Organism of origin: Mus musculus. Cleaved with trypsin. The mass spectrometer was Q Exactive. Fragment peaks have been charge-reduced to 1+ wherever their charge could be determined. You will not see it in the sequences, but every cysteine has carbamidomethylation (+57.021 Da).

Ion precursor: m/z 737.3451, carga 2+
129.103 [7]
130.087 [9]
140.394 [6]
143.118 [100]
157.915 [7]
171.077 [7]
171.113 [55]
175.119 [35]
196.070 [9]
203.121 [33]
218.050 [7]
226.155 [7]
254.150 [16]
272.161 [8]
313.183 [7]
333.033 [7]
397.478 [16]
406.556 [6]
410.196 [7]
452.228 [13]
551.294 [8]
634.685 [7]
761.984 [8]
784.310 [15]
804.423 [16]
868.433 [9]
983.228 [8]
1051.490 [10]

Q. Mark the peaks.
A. 175.119 -> y1, 452.228 -> y3, 551.294 -> y4, 868.433 -> y7, 171.113 -> b2, 272.161 -> b3, 254.150 -> b3-H2O, 143.118 -> a2

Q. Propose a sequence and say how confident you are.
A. {"GLTSSCGLM(ox)VNYR": "99%"}

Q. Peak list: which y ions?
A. y1, y3, y4 and y7.

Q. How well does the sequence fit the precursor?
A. The m/z should be 737.3449 in theory, so the error is +0.3 ppm.